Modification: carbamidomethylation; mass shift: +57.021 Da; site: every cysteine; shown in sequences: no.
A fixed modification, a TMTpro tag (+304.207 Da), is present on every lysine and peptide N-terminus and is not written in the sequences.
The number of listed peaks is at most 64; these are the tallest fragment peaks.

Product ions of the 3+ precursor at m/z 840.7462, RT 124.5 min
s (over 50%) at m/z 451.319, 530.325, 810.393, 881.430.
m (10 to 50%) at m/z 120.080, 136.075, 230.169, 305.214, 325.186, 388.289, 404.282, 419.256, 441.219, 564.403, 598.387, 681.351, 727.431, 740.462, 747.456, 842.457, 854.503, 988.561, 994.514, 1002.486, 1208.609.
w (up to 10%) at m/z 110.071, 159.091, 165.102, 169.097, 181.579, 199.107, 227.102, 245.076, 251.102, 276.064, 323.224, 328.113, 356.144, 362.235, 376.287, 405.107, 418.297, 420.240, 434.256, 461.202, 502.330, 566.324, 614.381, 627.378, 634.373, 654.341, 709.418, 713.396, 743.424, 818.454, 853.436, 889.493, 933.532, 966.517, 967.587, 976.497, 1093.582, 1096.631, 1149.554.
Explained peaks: [(451.319, "y1"), (598.387, "y2"), (727.431, "y3"), (842.457, "y4"), (1002.486, "y5"), (1149.554, "y6"), (419.256, "b1"), (566.324, "b2"), (681.351, "b3"), (810.393, "b4"), (881.430, "b5"), (994.514, "b6"), (1093.582, "b7"), (1208.609, "b8"), (709.418, "y3-18"), (976.497, "b6-18"), (853.436, "a5"), (966.517, "a6"), (245.076, "internal DE"), (276.064, "internal CD"), (405.107, "internal CDE"), (120.080, "imm. F"), (136.075, "imm. Y"), (305.214, "intact tag")]
Match: NFDEALVDYFCDEFK
Chance of being right: 0.99
Modifications: only the fixed ones; Backbone bonds with an ion: 14 of 14; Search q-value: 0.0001; Protein match: Heat shock 70 kDa protein 4L (Hspa4l, P48722); Position in protein: 235-249; Protein's organism: Mus musculus; Measured neutral mass: 2519.217 Da; Residues the ladder does not order: none
Another precursor seems to contribute: EISLWFQPEELVEYK, charge 3, m/z 840.13; its peaks: y2 614.381, b3 634.373, y3 743.424, b4 747.456, b5 933.532

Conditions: Species sampled: Mus musculus. Protein digestion was performed with trypsin. Mass spectrometer: Orbitrap Fusion Lumos.